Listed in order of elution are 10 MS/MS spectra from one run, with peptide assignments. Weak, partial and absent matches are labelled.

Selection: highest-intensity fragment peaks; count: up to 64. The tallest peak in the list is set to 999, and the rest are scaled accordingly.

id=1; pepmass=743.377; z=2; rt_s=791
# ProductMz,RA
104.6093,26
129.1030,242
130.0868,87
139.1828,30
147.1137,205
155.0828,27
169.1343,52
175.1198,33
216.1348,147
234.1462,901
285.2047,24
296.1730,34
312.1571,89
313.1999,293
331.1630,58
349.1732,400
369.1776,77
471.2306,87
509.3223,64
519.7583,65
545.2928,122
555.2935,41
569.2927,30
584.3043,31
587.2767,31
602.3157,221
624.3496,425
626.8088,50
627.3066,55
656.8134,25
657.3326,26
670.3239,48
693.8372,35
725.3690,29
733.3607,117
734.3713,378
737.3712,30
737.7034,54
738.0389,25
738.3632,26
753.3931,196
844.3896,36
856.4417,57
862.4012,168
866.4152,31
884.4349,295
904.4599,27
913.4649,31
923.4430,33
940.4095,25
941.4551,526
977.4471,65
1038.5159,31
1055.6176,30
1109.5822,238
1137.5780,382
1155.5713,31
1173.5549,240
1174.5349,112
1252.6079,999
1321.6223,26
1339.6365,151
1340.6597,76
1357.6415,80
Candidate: VGRPVDEMGPVDSK (99%)
Explained intensity: 90%
Marked peaks: 129.1030 is a2, 130.0868 is y1-NH3, 147.1137 is y1, 155.0828 is int GP, 216.1348 is y2-H2O, 234.1462 is y2, 285.2047 is a3, 296.1730 is b3-NH3, 312.1571 is int PVD, 313.1999 is b3, 331.1630 is y3-H2O, 349.1732 is y3, 369.1776 is int GPVD, 471.2306 is b9++, 509.3223 is b5, 519.7583 is b10++, 545.2928 is y5, 569.2927 is b11++, 584.3043 is y6-H2O, 587.2767 is y11++, 602.3157 is y6, 624.3496 is b6, 626.8088 is b12++, 627.3066 is b12++ isotope, 656.8134 is y12-NH3++, 670.3239 is b13++, 693.8372 is y13++, 733.3607 is y7, 734.3713 is p-H2O++, 753.3931 is b7, 844.3896 is y8-H2O, 856.4417 is a8, 862.4012 is y8, 866.4152 is b8-H2O, 884.4349 is b8, 913.4649 is a9, 923.4430 is b9-H2O, 941.4551 is b9, 1038.5159 is b10, 1109.5822 is a11, 1137.5780 is b11, 1173.5549 is y11, 1252.6079 is b12, 1321.6223 is b13-H2O, 1339.6365 is b13

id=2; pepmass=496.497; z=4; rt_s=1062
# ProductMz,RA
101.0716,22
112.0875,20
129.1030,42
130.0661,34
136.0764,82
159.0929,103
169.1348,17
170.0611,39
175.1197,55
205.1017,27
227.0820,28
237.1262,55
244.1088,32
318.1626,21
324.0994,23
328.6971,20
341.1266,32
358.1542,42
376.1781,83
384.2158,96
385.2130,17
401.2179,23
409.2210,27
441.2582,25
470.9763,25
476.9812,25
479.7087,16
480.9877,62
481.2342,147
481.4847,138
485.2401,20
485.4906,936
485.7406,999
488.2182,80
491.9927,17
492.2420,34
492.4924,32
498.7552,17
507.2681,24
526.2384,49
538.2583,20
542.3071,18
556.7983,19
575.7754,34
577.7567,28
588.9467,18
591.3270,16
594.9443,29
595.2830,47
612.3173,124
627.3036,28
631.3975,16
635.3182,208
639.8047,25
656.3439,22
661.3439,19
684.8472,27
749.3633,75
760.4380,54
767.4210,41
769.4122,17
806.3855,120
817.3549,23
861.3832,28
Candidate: RVGGATYQVPMEVRPER + a calcium ion in place of two protons (+37.947 Da) (site open) (40%)
Marked peaks: 101.0716 is imm Q, 112.0875 is imm R-NH3, 136.0764 is imm Y, 175.1197 is y1, 328.6971 is y5++, 401.2179 is y3, 441.2582 is b5, 491.9927 is p-H2O++++, 492.2420 is p-NH3++++, 492.4924 is p-NH3++++ isotope, 526.2384 is y8++, 542.3071 is b6, 575.7754 is y9++, 639.8047 is y10++

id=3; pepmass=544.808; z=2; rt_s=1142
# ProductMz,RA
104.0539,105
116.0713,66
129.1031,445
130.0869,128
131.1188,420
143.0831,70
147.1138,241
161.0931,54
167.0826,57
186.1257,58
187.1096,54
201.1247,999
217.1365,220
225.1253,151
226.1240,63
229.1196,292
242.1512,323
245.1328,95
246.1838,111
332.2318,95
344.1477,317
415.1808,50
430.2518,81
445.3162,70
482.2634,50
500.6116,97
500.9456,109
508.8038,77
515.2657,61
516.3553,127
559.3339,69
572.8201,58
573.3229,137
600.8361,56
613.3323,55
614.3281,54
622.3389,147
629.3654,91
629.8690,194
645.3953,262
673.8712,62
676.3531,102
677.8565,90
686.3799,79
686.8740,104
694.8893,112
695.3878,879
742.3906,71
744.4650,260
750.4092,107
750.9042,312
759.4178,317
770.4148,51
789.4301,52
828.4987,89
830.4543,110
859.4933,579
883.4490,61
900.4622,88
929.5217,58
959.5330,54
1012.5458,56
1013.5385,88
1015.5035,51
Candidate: DLDVEALGKK via the M+1 peak (99%)
Explained intensity: 42%
Marked peaks: 129.1031 is y1-H2O, 130.0869 is y1-NH3, 147.1138 is y1, 201.1247 is a2, 229.1196 is b2, 242.1512 is int ALG, 332.2318 is y3, 344.1477 is b3, 430.2518 is y8++, 445.3162 is y4, 516.3553 is y5, 645.3953 is y6, 744.4650 is y7, 859.4933 is y8

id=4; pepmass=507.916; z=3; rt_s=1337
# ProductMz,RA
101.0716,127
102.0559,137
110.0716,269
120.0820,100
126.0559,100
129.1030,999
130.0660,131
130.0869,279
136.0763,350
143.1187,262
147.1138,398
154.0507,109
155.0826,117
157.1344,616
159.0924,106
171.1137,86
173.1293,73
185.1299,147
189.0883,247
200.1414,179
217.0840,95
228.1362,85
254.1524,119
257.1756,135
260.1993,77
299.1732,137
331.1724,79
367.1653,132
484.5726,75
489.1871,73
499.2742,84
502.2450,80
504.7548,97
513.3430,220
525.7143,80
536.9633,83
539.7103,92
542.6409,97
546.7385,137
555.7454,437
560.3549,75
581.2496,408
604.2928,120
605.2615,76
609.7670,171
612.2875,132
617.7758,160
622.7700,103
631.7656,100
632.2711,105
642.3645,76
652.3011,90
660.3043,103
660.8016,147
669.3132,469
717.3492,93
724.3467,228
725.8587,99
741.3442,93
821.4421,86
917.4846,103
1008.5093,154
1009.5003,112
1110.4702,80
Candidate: ALNLPADANQDTIK with a calcium ion in place of two protons (+37.947 Da) (unlocalised) (90%)
Marked peaks: 101.0716 is imm Q, 129.1030 is y1-H2O, 130.0869 is y1-NH3, 147.1138 is y1, 157.1344 is a2, 185.1299 is b2, 260.1993 is y2, 299.1732 is b3, 502.2450 is p-NH3+++, 546.7385 is y10-H2O++, 555.7454 is y10++, 612.2875 is y11++, 660.3043 is y12-H2O++, 660.8016 is y12-NH3++, 669.3132 is y12++, 725.8587 is y13++, 1008.5093 is b10, 1110.4702 is y10

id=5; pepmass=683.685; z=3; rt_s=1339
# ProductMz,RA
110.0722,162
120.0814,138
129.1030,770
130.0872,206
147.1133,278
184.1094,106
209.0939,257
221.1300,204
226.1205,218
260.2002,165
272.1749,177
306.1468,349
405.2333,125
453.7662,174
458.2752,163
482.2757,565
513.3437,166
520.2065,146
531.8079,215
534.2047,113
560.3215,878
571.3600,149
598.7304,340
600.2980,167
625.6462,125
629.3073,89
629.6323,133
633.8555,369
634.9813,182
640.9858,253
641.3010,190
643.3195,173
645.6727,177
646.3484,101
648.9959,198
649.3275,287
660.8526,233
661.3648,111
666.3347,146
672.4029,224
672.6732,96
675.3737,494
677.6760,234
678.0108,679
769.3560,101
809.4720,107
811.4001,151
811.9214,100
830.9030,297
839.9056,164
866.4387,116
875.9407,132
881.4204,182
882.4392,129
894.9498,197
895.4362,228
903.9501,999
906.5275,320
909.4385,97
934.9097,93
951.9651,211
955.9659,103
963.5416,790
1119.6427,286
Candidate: NKGQWDYHEIVKPGVLK plus a calcium ion in place of two protons (+37.947 Da), site not determined (40%)
Marked peaks: 110.0722 is imm H, 129.1030 is y1-H2O, 130.0872 is y1-NH3, 147.1133 is y1, 226.1205 is b2-NH3, 260.2002 is y2, 272.1749 is a3, 513.3437 is y5, 534.2047 is b8++, 598.7304 is b9++, 677.6760 is p-H2O+++, 678.0108 is p-NH3+++, 811.4001 is y13++, 866.4387 is y14-H2O++, 894.9498 is y15-H2O++, 895.4362 is b15++, 903.9501 is y15++, 951.9651 is b16++

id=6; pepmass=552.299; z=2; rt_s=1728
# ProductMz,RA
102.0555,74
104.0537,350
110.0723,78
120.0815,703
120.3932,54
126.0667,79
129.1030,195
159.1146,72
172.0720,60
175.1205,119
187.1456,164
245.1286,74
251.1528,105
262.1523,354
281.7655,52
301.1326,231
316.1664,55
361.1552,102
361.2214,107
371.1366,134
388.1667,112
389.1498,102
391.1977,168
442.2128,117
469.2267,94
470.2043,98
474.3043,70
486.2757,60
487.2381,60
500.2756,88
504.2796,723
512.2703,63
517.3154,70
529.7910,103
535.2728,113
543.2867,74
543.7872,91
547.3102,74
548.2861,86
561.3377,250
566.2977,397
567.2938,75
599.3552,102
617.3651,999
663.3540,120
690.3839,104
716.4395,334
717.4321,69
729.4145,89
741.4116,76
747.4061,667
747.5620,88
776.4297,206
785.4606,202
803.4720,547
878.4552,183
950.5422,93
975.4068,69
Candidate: none found

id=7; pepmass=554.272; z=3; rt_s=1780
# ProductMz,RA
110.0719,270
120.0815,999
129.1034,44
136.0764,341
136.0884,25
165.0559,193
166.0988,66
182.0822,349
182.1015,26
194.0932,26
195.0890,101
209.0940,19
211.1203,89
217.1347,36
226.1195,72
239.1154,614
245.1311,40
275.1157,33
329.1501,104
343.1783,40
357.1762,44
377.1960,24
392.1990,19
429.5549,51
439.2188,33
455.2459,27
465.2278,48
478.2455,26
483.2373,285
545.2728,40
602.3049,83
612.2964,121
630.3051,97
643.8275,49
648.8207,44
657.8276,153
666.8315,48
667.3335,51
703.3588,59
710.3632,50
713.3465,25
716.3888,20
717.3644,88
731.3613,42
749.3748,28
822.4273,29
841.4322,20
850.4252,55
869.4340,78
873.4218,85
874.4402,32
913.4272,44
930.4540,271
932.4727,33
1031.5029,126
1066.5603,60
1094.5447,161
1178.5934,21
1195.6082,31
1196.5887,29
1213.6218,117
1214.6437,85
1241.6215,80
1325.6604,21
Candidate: HTPFFTGYRPQFY (99%)
Explained intensity: 72%
Marked peaks: 110.0719 is imm H, 120.0815 is imm F, 136.0764 is imm Y, 182.0822 is y1, 211.1203 is a2, 217.1347 is int PF-CO, 226.1195 is int PQ, 239.1154 is b2, 245.1311 is int PF, 329.1501 is y2, 357.1762 is b6-H2O++, 377.1960 is int GYR, 392.1990 is int PFF, 455.2459 is a4, 465.2278 is b4-H2O, 478.2455 is int TGYR, 483.2373 is b4, 545.2728 is b9-H2O++, 612.2964 is b5-H2O, 630.3051 is b5, 657.8276 is b11-H2O++, 666.8315 is b11++, 667.3335 is b11++ isotope, 703.3588 is a6, 710.3632 is y5, 713.3465 is b6-H2O, 731.3613 is b6, 873.4218 is y6, 913.4272 is y7-NH3, 930.4540 is y7, 1031.5029 is y8, 1325.6604 is y10

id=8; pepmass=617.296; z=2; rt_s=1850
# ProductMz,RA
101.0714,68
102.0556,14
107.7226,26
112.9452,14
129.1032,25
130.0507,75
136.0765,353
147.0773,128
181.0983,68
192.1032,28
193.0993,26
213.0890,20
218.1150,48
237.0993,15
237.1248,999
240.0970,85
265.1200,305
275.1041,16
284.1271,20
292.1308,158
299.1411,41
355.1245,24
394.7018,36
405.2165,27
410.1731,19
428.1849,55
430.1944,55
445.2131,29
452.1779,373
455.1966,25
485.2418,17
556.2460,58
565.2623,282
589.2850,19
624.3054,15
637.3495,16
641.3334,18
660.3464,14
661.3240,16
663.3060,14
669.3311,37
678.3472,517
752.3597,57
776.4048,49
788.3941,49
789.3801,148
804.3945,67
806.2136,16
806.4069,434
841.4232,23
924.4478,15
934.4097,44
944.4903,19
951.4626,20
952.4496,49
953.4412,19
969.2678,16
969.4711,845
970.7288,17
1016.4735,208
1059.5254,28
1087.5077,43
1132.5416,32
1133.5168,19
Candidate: TYYQIIPDAQ and a sodium ion in place of a proton (+21.982 Da), position not fixed by the fragments (90%)
Marked peaks: 101.0714 is imm Q, 130.0507 is y1-NH3, 136.0765 is imm Y, 147.0773 is y1, 218.1150 is y2, 237.1248 is a2, 265.1200 is b2, 292.1308 is int YQ, 355.1245 is y3, 405.2165 is int YQI, 410.1731 is b3-H2O, 428.1849 is b3, 452.1779 is y4, 455.1966 is int YYQ, 556.2460 is b4, 565.2623 is y5, 641.3334 is a5, 661.3240 is y6-NH3, 669.3311 is b5, 678.3472 is y6, 788.3941 is y7-H2O, 789.3801 is y7-NH3, 806.4069 is y7, 951.4626 is y8-H2O, 952.4496 is y8-NH3, 969.4711 is y8, 1016.4735 is b8, 1059.5254 is a9, 1087.5077 is b9, 1132.5416 is y9

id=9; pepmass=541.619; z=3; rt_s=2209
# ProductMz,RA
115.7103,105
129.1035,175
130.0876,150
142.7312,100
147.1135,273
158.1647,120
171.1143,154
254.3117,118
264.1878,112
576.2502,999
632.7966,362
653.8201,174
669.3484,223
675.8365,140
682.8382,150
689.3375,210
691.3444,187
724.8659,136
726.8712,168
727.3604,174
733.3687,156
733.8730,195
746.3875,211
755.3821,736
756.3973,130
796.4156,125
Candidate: LGDVTTSNPLDILVK, carrying a calcium ion in place of two protons (+37.947 Da) at an undetermined site (40%)
Marked peaks: 129.1035 is y1-H2O, 130.0876 is y1-NH3, 147.1135 is y1, 171.1143 is b2, 726.8712 is y13++, 755.3821 is y14++

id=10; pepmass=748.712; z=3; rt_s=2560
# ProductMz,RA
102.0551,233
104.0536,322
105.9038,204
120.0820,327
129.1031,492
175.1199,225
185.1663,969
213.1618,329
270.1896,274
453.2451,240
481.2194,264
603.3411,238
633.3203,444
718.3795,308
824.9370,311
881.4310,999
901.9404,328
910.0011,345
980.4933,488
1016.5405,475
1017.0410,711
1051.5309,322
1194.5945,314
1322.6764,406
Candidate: VIKTSMSGMEQAVYDVLESR via the M+1 peak (90%)
Explained intensity: 46%
Marked peaks: 102.0551 is imm E, 104.0536 is imm M, 175.1199 is y1, 185.1663 is a2, 213.1618 is b2, 603.3411 is y5, 718.3795 is y6, 881.4310 is y7, 980.4933 is y8, 1051.5309 is y9

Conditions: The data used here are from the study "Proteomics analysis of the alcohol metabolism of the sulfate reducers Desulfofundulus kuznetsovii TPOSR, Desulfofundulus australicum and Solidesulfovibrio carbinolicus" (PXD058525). Sample details: material: cells; genotype: wild type; treatment: electron donor: ethanol; dose: 20 mM; medium: sulfate basal medium with cobalt and vitamin B12; time: mid-exponential phase. Cleavage enzyme: trypsin. Instrument and fragmentation method: Orbitrap Exploris 480, HCD.